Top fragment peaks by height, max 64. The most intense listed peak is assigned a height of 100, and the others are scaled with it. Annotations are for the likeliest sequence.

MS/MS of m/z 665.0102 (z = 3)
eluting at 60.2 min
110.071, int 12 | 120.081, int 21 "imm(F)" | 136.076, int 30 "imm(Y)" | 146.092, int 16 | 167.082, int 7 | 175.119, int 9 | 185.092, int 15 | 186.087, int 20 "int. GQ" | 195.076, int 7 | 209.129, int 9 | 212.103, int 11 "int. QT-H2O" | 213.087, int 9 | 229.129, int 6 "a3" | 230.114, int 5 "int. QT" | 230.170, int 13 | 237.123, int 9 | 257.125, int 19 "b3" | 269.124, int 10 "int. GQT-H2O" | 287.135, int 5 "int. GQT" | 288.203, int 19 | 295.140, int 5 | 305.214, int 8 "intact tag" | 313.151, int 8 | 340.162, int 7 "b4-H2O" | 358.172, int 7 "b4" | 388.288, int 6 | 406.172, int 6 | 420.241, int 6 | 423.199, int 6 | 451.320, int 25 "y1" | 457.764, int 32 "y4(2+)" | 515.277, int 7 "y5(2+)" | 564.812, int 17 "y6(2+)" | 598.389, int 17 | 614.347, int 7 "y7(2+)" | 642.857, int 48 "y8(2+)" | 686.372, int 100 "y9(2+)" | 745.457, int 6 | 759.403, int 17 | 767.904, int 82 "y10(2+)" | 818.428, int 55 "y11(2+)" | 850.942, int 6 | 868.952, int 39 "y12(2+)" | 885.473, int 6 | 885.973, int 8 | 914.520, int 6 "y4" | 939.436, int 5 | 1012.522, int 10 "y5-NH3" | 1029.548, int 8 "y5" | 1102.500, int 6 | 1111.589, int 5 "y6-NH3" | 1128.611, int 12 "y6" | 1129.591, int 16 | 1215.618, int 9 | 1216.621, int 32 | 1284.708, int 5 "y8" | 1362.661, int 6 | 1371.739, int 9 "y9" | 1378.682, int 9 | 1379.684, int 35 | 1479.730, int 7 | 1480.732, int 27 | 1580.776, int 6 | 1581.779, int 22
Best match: AGQTTYSGVVDC(cam)FRK(tmtpro) [98%]
Modified residues: carbamidomethylation on C12 and a TMTpro tag on K15 | Elemental formula: C80[13C]7H138N22[15N]2O27S | Monoisotopic mass: 1992.0060 Da | Mass error: +1.4 ppm | Intensity explained: 60% | Backbone bonds with an ion: 10 of 14 | Species: Mus musculus | Stretches of unproven order: A1-Q3, C12-R14

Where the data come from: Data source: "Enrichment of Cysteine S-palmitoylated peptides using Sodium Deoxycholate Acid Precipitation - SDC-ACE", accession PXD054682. The study's record names Acyrthosiphon pisum and Mus musculus. Sample conditions: material: tissue membrane protein fraction (pooled TMT mix of six tissues); tmt channels: kidney, heart, brain, liver, brown adipose tissue, white adipose tissue (2 replicates each), tissue mixture; extract: SDC-ACE enriched de-palmitoylated peptides; method: TMTpro labelling, high pH RP fractionation, Orbitrap Exploris 480, HCD; fraction: high pH fraction 04. The peptides result from digestion with trypsin. The data were collected using HCD fragmentation.